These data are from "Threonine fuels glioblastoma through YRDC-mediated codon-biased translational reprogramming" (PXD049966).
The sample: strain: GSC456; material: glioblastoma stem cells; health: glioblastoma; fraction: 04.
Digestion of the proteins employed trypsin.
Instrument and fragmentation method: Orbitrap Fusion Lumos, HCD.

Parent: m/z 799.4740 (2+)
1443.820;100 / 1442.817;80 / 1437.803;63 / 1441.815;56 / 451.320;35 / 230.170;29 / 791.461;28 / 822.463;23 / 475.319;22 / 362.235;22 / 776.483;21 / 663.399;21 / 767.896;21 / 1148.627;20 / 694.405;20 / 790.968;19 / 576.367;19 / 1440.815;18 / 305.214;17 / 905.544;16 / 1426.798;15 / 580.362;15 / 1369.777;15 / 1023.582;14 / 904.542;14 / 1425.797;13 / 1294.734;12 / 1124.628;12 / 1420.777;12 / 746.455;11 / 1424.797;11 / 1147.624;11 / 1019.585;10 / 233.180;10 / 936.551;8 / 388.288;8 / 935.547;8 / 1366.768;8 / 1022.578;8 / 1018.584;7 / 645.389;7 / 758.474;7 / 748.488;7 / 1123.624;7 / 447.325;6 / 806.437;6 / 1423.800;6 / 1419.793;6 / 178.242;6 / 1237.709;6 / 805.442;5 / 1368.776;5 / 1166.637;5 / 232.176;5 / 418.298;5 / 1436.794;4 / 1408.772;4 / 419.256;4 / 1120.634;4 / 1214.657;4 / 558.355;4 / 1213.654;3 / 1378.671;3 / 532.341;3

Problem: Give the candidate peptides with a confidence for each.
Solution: [+304.2071]-GLTSIQNEK[+304.2071] [very strong, 99%]

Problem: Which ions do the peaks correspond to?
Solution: 305.214 whole tag, 362.235 b1, 447.325 a2, 451.320 y1, 475.319 b2, 558.355 b3-H2O, 576.367 b3, 580.362 y2, 645.389 b4-H2O, 663.399 b4, 694.405 y3, 748.488 a5, 758.474 b5-H2O, 776.483 b5, 805.442 y4-NH3, 822.463 y4, 904.542 b6, 905.544 b6+i, 935.547 y5, 936.551 y5+i, 1018.584 b7, 1022.578 y6, 1123.624 y7, 1147.624 b8

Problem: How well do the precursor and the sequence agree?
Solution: A theoretical m/z of 799.4739 puts the error at +0.1 ppm.

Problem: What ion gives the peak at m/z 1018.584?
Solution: At m/z 1018.584 the ion is b7, which denotes the first 7 residues (GLTSIQN), charge 1+.

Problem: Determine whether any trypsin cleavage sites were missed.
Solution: There are none.

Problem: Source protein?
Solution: Zinc finger FYVE domain-containing protein 16 (ZFYVE16, Q7Z3T8), residues 87 to 95.